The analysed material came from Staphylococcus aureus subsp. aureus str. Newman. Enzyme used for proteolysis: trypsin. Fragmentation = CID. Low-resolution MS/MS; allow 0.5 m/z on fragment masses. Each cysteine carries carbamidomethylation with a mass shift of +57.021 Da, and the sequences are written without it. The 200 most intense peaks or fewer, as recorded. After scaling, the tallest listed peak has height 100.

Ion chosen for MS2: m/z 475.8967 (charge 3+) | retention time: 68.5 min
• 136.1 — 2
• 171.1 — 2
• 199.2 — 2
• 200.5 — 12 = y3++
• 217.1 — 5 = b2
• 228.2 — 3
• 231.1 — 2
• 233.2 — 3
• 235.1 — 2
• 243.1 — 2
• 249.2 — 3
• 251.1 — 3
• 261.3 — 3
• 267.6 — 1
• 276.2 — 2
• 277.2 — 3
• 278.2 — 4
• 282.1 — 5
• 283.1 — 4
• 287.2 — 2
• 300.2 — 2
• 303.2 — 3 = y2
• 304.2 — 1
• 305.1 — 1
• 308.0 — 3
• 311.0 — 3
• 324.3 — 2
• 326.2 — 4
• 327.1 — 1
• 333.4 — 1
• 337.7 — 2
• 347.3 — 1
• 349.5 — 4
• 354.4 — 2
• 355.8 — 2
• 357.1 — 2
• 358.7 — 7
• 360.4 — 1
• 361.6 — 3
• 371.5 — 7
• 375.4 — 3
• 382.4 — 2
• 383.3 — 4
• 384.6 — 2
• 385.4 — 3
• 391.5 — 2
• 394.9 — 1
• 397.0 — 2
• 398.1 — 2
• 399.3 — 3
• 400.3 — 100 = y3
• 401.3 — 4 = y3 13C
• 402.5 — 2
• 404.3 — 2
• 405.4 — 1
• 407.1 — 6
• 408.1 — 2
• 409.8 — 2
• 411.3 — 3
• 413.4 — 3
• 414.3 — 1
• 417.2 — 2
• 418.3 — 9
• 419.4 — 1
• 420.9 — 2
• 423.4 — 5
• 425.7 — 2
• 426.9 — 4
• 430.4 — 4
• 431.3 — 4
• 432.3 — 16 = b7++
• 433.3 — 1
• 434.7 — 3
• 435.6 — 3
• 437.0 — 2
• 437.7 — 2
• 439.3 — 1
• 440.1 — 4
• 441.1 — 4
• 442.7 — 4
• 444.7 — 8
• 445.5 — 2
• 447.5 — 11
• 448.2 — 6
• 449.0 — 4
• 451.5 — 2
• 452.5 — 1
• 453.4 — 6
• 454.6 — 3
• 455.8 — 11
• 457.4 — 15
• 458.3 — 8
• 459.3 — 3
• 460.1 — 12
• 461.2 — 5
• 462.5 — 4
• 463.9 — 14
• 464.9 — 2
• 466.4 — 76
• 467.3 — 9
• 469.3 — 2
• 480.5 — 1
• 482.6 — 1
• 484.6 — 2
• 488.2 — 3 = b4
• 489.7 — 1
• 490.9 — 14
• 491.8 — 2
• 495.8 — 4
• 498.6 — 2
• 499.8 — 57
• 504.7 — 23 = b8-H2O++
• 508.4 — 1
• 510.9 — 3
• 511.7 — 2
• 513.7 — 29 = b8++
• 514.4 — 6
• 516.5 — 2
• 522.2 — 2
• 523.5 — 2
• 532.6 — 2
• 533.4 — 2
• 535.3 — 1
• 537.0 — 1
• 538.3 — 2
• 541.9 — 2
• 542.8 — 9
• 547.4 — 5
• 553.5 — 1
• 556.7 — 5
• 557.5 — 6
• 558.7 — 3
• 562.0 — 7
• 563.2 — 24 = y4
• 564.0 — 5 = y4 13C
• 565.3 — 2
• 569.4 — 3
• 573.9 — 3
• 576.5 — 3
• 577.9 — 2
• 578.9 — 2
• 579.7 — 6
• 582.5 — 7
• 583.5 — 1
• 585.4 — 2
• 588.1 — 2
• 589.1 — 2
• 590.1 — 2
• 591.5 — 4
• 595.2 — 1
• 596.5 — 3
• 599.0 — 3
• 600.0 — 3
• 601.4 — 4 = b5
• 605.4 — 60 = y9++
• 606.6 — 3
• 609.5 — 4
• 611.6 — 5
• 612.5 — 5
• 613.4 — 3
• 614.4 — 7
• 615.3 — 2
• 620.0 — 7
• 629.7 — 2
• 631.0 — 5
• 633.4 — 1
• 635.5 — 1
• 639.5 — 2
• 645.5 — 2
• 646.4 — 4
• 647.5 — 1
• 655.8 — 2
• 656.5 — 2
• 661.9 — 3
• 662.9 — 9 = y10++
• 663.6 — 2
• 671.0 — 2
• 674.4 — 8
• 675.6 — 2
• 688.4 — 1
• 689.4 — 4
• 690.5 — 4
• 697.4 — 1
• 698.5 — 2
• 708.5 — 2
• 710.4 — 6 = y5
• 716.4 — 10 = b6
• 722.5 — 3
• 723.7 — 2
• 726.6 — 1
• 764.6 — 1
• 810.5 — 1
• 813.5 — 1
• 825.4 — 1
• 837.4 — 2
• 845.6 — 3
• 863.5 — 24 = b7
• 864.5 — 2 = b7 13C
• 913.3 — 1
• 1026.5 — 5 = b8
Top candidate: TDDRIDFYPQR, 0.99
Formula: C62H92N18O21
Theoretical neutral mass: 1424.6684 Da
Precursor error: -0.1 ppm
Matched intensity: 33%
Backbone bonds with an ion: 8 of 10